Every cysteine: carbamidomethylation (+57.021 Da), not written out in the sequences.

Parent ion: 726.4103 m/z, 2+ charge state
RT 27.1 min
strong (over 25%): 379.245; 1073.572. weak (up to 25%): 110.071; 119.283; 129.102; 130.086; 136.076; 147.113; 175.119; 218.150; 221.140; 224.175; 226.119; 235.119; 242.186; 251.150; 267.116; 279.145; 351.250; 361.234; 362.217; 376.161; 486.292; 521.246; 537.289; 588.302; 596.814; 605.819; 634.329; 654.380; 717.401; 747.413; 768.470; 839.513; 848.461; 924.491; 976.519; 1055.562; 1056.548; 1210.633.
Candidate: KIHPQTIIAGW[+31.9898]R (very likely, 90%)
Chemical formula: C66H106N20O17 | Precursor mass error: +1.1 ppm | Matched intensity: 81% | Bond coverage: 8 of 11 | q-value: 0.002 | Source protein: T-complex protein 1 subunit beta (CCT2, P78371) | Protein positions: 120-131 | Precursor neutral mass: 1450.806 Da
Marked peaks: y1 +R 175.119, y4 +AGW[+31.9898] 521.246, y5 +I 634.329, y6 +I 747.413, y7 +T 848.461, y8 +Q 976.519, y9 +P 1073.572, y9^2+ 537.289, y10 +H 1210.633, y10^2+ 605.819, b2 +KI 242.186, b3 +H 379.245, y2-NH3 376.161, y9-H2O 1055.562, y9-NH3 1056.548, y10-H2O^2+ 596.814, b2-H2O 224.175, b3-H2O 361.234, b3-NH3 362.217, a3 351.250, precursor-H2O^2+ 717.401, PQ internal 226.119, HP internal 235.119, IH internal 251.150, imm H 110.071

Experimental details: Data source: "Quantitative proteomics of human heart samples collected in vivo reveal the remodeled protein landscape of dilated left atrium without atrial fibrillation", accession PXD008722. The material is from Homo sapiens. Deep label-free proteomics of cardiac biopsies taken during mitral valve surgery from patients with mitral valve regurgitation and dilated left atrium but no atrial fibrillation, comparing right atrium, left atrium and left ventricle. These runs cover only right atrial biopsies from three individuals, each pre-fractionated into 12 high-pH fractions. Conditions of this sample: material: right atrium biopsy; clinical group: mitral valve regurgitation; fraction: 6. Protease used: trypsin. Precursors were fragmented using HCD; instrument: Q Exactive.